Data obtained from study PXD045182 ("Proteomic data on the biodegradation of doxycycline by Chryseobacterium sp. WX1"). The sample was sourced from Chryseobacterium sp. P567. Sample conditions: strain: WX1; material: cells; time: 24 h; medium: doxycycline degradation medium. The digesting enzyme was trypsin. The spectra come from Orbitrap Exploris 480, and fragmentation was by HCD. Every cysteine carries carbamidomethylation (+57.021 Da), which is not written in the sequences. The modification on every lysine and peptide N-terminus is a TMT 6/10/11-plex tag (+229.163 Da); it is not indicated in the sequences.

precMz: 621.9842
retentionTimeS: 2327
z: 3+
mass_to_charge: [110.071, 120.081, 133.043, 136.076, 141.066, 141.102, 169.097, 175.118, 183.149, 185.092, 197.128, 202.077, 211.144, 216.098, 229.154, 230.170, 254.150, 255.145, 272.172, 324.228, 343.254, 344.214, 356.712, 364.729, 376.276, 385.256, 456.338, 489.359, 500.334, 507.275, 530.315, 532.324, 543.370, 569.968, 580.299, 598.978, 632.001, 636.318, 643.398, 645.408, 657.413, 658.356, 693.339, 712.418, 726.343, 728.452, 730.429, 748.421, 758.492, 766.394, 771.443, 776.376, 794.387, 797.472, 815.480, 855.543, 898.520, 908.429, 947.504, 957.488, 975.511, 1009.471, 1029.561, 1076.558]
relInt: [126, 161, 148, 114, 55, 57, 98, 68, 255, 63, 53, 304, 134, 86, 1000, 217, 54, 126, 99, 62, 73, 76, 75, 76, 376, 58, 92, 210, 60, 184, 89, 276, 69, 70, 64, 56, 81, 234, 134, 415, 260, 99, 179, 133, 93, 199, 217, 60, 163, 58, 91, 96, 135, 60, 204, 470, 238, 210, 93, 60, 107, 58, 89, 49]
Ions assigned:
229.154 → y2
343.254 → b1
456.338 → b2
543.370 → b3
657.413 → b4
728.452 → b5
815.480 → b6
975.511 → b7
1076.558 → b8
211.144 → y2-H2O
797.472 → b6-H2O
133.043 → imm(C(cam))
230.170 → cleaved tag
Ranked matches: {"ILSNASCTTNCLAPL": "strong"}
PTMs: only the fixed ones
Elemental formula: C75[13C]4H135N20[15N]O26S2
Theoretical neutral mass: 1862.9433 Da
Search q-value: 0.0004
Neutral mass: 1862.931 Da
Residues the ladder does not order: T9-A13, P14-L15